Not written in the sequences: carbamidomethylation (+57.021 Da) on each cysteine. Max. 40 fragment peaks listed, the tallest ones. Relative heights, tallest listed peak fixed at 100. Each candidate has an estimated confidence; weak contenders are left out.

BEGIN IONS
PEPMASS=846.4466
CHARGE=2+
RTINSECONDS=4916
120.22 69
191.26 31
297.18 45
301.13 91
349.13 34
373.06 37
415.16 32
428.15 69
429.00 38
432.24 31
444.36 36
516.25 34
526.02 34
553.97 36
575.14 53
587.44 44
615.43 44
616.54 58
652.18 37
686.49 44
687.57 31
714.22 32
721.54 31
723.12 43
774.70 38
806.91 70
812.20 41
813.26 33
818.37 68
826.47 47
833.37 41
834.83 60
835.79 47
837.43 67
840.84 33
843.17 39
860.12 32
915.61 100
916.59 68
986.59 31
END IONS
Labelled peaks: y3 +PGK (301.13); y7 (721.54); y8 +P (818.37); y9 +P (915.61); y10 +A (986.59); b4 (373.06); parent-H2O^2 (837.43); Imm-F (120.22); y9+i (916.59)
Ranking:
  AGMLSVFAPPGTYVPGK (0.90)
PTMs: none
Formula: C79H122N18O21S
Calculated monoisotopic mass: 1690.8753 Da
Precursor mass error: +2.0 ppm
Explained intensity: 30%
Observed mass: 1690.879 Da
Order not fixed by the main ion series: A1-L4, S5-F7, G11-V14, P15-K17

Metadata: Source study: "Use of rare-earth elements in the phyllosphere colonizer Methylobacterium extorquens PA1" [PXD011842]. organism=Methylorubrum extorquens PA1. Experimental condition: strain: PA1; material: bacterial cells; setting: in planta (Arabidopsis thaliana phyllosphere). Cleaved with trypsin. Measured on Orbitrap Fusion (HCD). Fragments were measured at unit resolution, so match them within 0.5 m/z.